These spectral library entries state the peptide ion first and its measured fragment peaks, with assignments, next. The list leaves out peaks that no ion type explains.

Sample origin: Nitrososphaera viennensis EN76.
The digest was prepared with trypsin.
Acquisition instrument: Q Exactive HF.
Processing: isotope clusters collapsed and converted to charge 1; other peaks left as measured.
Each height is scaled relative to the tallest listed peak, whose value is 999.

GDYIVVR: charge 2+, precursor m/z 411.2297
72.081: 113 imm. V
86.097: 529 imm. L/I
136.076: 999 imm. Y
145.061: 99 a2
173.056: 90 b2
175.119: 239 y1
185.165: 37 int. IV-CO
213.160: 33 int. IV
249.159: 207 int. YI-CO
257.160: 64 y2-NH3
274.187: 111 y2
277.154: 44 int. YI
336.118: 102 b3
356.229: 32 y3-NH3
373.255: 800 y3
402.223: 34 precursor-H2O^2
486.339: 529 y4
649.402: 236 y5
Confidence: almost certain, 99%

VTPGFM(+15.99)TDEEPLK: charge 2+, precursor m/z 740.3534
120.081: 40 imm. F
129.102: 37 y1-H2O
147.113: 63 y1
173.128: 80 a2
201.123: 58 b2
357.249: 86 y3
615.334: 32 y5
631.292: 31 b6-H2O
665.258: 32 int. PGFM(+15.99)TD
831.411: 56 y7
1118.534: 34 y10-CH4SO
1182.529: 48 y10
1215.586: 171 y11-CH4SO
1279.587: 999 y11
Confidence: almost certain, 99%

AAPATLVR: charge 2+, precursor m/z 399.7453
70.066: 608 imm. P
72.081: 43 imm. V
86.097: 85 imm. L/I
115.087: 178 a2
141.102: 182 int. AP-CO
143.081: 116 b2
169.097: 156 int. AP
175.119: 84 y1
270.145: 28 int. PAT
274.187: 25 y2
387.271: 45 y3
488.318: 391 y4
541.344: 32 y5-H2O
559.355: 412 y5
638.397: 211 y6-H2O
656.408: 999 y6
Confidence: almost certain, 99%

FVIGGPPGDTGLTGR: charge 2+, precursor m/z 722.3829
120.081: 191 imm. F
127.086: 40 int. GP-CO
155.081: 39 int. GP
171.112: 24 int. IG
175.119: 39 y1
185.165: 22 int. VI-CO
213.159: 18 int. VI
219.149: 330 a2
228.134: 26 int. IGG
232.140: 28 y2
247.143: 326 b2
325.186: 20 int. IGGP
333.189: 50 y3
367.161: 20 int. PPGD
446.276: 20 y4
503.292: 25 y5
514.261: 60 y11^2
542.771: 25 y12^2
604.339: 167 y6
776.389: 89 y8
873.440: 399 y9
970.493: 999 y10
1027.513: 171 y11
1084.536: 575 y12
1197.618: 260 y13
Confidence: almost certain, 99%